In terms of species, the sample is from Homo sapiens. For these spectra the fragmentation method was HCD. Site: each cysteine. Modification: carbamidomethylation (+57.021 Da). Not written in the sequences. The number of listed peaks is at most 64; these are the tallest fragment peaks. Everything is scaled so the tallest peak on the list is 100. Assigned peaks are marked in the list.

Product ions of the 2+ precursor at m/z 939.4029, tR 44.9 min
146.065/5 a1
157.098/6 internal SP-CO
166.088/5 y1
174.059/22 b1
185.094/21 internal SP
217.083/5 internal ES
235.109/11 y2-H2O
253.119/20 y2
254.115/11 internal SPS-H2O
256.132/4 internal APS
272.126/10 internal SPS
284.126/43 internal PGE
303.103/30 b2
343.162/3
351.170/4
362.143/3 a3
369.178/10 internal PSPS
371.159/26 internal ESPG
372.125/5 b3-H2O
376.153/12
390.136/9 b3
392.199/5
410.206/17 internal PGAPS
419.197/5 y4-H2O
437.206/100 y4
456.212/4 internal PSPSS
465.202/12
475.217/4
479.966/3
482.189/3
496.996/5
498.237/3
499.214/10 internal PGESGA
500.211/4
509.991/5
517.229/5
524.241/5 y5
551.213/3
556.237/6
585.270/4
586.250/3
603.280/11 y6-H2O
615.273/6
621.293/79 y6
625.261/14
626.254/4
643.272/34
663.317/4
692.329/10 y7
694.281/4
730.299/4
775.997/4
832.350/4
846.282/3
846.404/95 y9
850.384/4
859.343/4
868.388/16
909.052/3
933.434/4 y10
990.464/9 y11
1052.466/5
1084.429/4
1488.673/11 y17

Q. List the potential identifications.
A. (+42.01)-MESPGESGAGSPGAPSPSSF, 99%

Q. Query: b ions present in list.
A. b1, b2 and b3.

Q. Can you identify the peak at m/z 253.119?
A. That's y2 at m/z 253.119, in other words the last 2 residues (SF), charge 1+.

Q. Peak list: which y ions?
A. y1, y2, y4, y5, y6, y7, y9, y10, y11 and y17.